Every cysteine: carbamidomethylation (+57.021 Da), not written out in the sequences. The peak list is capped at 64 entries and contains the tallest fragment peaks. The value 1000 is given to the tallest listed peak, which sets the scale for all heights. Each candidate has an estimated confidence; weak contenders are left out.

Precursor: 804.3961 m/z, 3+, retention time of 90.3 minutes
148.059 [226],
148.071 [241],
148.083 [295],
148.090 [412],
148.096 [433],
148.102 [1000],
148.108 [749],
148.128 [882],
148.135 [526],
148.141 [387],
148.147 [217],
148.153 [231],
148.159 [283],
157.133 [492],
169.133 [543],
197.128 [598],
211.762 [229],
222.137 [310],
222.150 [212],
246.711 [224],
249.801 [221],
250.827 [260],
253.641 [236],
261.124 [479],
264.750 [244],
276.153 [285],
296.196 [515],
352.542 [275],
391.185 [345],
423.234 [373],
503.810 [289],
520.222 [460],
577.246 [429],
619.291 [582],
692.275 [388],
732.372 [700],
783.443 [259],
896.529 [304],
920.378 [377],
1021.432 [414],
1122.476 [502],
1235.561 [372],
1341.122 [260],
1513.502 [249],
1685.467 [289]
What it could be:
  AIPYMQVILM(ox)LTTDLDGEDEK (0.50)
  AIPYM(ox)QVILMLTTDLDGEDEK (0.40)
Protein match: E3 ubiquitin-protein ligase UBR4 (UBR4, Q5T4S7)
Peak identities, taking the likeliest candidate: 157.133 (a(2)); 276.153 (y(2)); 391.185 (y(3)); 520.222 (y(4)); 577.246 (y(5)); 619.291 (int. PYMQV); 692.275 (y(6)); 732.372 (int. PYMQVI); 920.378 (y(8)); 1021.432 (y(9)); 1122.476 (y(10)); 1235.561 (y(11))

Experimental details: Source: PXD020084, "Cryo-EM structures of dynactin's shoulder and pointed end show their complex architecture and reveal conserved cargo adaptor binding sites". Sample species: Homo sapiens. Purified dynactin crosslinked with BS3, acetone precipitated, reduced, alkylated, Lys-C/trypsin digested; crosslinks enriched by SCX or peptide SEC fractionation; nanoLC on 50 cm EASY-Spray column, Orbitrap Fusion Lumos data-dependent acquisition. Sample conditions: run type: fraction series; material: purified dynactin complex from brain; treatment: BS3 crosslinking; dose: 1.5 mM BS3; time: 2 hours crosslinking at 4 °C; extract: peptide size exclusion crosslink enrichment; fraction: SEC fraction 10. The proteins underwent trypsin digestion. The instrument was Orbitrap Fusion Lumos.